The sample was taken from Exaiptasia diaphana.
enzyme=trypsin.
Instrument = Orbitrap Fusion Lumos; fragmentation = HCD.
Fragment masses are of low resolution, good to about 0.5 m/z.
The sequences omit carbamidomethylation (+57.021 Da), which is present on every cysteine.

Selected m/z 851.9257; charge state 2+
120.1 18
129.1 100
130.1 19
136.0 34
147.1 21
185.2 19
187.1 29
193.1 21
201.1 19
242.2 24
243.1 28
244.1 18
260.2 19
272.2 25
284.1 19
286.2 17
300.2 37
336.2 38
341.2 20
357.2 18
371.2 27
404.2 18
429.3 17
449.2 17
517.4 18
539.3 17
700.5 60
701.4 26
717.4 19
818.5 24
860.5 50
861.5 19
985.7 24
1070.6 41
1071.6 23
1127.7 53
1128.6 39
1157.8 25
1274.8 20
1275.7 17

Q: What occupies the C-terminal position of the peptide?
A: It is lysine (K).

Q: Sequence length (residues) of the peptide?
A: 15 residues long.

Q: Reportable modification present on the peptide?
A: No reportable modification.

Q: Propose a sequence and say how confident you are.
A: DALEFGPICPQTNLK (99%)

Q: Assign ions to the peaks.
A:
| m/z | ion |
|---|---|
| 120.1 | imm F |
| 129.1 | y(1)-H2O |
| 147.1 | y(1) |
| 187.1 | b(2) |
| 242.2 | y(2)-H2O |
| 243.1 | y(2)-NH3 |
| 260.2 | y(2) |
| 272.2 | a(3) |
| 300.2 | b(3) |
| 357.2 | y(3)-NH3 |
| 429.3 | b(4) |
| 700.5 | y(6) |
| 701.4 | y(6) iso1 |
| 860.5 | y(7) |
| 861.5 | y(7) iso1 |
| 1070.6 | y(9) |
| 1071.6 | y(9) iso1 |
| 1127.7 | y(10) |
| 1128.6 | y(10) iso1 |
| 1274.8 | y(11) |
| 1275.7 | y(11) iso1 |

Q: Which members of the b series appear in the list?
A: b2, b3 and b4.

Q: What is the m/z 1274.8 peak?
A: m/z: 1274.8 | Ion: y(11) | Description: the last 11 residues (FGPICPQTNLK), charge 1+